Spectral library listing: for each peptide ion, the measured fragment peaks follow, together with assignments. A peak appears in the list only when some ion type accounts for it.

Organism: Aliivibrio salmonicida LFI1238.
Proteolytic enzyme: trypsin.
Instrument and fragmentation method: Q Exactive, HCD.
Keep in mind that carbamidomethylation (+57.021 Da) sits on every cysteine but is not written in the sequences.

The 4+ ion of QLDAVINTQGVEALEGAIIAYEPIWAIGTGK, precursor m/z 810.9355
{942.540, 100} [y9] {1234.646, 45} [y11] {362.203, 42} [y4] {527.283, 42} [b5] {732.404, 41} [y7] {1305.683, 38} [y12]
{546.325, 33} [y6] {475.287, 29} [y5] {411.186, 29} [b4-NH3] {468.260, 29} [internal PIWA] {640.366, 28} [b6] {1071.584, 25} [y10]
{510.254, 23} [b5-NH3] {242.150, 21} [b2] {300.155, 20} [internal LDA] {1418.767, 19} [y13] {340.150, 19} [b3-NH3] {471.774, 18} [y9 2+]
{509.272, 18} [b5-H2O] {371.191, 17} [internal ALEG] {428.211, 15} [b4] {286.139, 14} [internal DAV] {357.177, 14} [b3] {1040.536, 14} [b10]
{622.356, 12} [b6-H2O] {293.113, 12} [internal YE] {399.224, 11} [internal LDAV] {754.409, 11} [b7] {1023.517, 10} [b10-NH3] {258.107, 10} [internal EGA]
{243.134, 10} [internal LE] {499.287, 10} [a5] {581.344, 9} [internal PIWAI] {235.107, 9} [internal AY] {410.201, 9} [b4-H2O] {397.226, 9} [internal PIW]
{305.182, 9} [y3] {344.193, 8} [y4-H2O] {230.113, 8} [internal TQ] {414.197, 8} [internal QGVE] {228.134, 8} [internal IN] {1339.685, 8} [b13]
{1022.527, 8} [b10-H2O] {225.123, 7} [b2-NH3] {314.171, 7} [internal EAL] {838.432, 6} [b8-NH3] {339.166, 6} [b3-H2O]
How sure: very high, 99%